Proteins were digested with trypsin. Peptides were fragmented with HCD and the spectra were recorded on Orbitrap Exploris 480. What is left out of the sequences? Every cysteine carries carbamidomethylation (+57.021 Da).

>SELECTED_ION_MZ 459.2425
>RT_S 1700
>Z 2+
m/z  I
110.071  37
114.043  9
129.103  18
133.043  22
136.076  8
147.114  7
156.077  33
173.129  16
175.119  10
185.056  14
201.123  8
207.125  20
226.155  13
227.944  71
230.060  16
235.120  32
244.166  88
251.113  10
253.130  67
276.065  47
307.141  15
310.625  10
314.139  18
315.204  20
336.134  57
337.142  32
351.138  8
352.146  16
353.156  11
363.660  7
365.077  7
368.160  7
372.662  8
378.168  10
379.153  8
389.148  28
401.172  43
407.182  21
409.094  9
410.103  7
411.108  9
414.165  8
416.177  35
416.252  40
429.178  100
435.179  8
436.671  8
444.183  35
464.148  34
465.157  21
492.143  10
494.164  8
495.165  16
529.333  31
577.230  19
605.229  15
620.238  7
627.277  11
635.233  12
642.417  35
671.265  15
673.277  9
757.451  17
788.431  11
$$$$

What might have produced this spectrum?
CDLITAPK - 99%

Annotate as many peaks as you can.
129.10,y1-H2O
133.04,a1
147.11,y1
226.16,y2-H2O
244.17,y2
276.07,b2
315.20,y3
389.15,b3
416.25,y4
529.33,y5
642.42,y6
757.45,y7

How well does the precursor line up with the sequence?
The expected m/z is 459.2417, making the error +1.8 ppm.